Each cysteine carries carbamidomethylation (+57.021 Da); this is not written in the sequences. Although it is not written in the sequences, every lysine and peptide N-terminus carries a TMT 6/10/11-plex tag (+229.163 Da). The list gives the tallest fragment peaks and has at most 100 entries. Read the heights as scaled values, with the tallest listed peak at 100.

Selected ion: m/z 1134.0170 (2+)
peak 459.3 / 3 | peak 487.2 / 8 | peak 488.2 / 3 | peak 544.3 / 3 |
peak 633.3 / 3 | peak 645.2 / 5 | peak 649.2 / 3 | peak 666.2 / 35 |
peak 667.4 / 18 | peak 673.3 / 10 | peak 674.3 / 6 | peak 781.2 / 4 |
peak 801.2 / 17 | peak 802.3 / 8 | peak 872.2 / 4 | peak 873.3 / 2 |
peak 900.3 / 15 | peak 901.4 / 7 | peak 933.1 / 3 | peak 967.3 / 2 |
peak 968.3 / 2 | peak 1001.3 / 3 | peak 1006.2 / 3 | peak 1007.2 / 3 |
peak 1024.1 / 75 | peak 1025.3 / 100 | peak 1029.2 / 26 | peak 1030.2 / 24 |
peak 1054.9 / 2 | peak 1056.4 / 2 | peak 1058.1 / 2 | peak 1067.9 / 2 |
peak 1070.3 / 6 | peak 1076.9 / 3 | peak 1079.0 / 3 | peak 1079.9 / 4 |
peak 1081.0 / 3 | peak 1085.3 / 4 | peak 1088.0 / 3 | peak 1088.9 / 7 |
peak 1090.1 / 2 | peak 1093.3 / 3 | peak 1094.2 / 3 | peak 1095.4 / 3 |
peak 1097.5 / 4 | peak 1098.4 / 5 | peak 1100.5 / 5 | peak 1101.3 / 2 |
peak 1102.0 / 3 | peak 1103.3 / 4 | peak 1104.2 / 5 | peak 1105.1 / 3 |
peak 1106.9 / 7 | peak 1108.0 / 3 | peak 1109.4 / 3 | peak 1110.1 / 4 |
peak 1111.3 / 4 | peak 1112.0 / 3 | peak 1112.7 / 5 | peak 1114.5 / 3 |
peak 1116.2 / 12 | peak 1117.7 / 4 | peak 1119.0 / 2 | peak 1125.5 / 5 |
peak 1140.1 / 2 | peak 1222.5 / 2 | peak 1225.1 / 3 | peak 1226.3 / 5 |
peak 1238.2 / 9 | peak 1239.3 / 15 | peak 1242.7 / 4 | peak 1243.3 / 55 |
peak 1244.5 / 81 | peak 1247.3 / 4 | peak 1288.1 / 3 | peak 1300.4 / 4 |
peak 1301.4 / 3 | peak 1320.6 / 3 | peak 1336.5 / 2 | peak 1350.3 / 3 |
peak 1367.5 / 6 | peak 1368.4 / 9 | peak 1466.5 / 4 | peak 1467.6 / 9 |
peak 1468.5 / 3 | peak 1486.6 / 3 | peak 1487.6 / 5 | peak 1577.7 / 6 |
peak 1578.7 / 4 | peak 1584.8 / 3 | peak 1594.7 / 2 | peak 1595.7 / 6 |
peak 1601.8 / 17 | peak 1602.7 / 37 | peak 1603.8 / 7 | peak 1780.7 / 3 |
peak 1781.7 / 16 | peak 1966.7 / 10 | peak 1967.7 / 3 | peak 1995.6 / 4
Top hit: AGEGEQVEVDGWDCSFPR 0.99
Calculated monoisotopic mass: 2266.0164 Da
Mass error: +1.4 ppm
From protein: Speckle targeted PIP5K1A-regulated poly(A) polymerase (TUT1, Q9H6E5)
Position in protein: 460-477
Species: Homo sapiens
Assignments:
459.3  a3
487.2  b3
544.3  b4
645.2  a5
649.2  y5-NH3
666.2  y5
667.4  y5 iso1
673.3  b5
674.3  b5 iso1
781.2  y6
801.2  b6
802.3  b6 iso1
900.3  b7
901.4  b7 iso1
967.3  y7
1024.1  y8
1029.2  b8
1238.2  y10
1243.3  b10
1367.5  y11
1466.5  y12
1486.6  b12
1594.7  y13
1601.8  b13
1780.7  y15
1966.7  y17
1967.7  y17 iso1

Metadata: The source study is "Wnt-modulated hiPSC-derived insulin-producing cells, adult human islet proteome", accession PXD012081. Species sampled: Homo sapiens. Experimental condition: run type: fraction series; material: hiPSC-derived pancreatic endocrine cells and adult pancreatic islets (mixed in TMT pool); extract: basic pH reversed-phase peptide fraction. The digesting enzyme was trypsin. Instrument: Orbitrap Fusion; fragmentation: CID. Low-resolution MS/MS; allow 0.5 m/z on fragment masses.